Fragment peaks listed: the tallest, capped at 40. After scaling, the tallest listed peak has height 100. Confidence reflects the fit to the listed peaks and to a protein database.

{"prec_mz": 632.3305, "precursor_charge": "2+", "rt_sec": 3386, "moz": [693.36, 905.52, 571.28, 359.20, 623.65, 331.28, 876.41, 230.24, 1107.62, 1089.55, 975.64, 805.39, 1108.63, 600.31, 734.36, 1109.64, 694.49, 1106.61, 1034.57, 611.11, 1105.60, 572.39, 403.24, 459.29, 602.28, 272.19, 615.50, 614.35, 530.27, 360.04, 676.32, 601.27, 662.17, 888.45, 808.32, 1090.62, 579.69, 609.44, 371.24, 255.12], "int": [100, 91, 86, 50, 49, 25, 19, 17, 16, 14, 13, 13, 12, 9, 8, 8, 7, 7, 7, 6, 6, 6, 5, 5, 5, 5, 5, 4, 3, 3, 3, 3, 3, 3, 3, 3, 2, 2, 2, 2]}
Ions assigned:
* 459.29 = y4
* 230.24 = y4++
* 530.27 = y5
* 693.36 = y6
* 808.32 = y7
* 905.52 = y8
* 359.20 = b1
* 571.28 = b3
* 734.36 = b4
* 805.39 = b5
* 876.41 = b6
* 975.64 = b7
* 1089.55 = b8
* 272.19 = y2-NH3
* 371.24 = y3-NH3
* 676.32 = y6-NH3
* 888.45 = y8-NH3
* 331.28 = a1
* 623.65 = parent-H2O++
* 360.04 = b1 iso1
* 572.39 = b3 iso1
* 694.49 = y6 iso1
* 1090.62 = b8 iso1
Best hit: (tmt)-EPDYAAVNR (99%)
Chemical formula: C52[13C]4H87N14[15N]O18
Monoisotopic mass: 1262.6458 Da
Intensity explained: 84%
Bonds covered: 8 of 8
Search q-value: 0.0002
Protein's organism: Paratrimastix pyriformis
Measured neutral mass: 1262.646 Da

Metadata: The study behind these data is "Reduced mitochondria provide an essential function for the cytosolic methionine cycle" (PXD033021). Species: Paratrimastix pyriformis. Digestion enzyme: trypsin. Fragmentation was carried out by CID, with Orbitrap Fusion as the instrument. Fragment masses are of low resolution, good to about 0.5 m/z.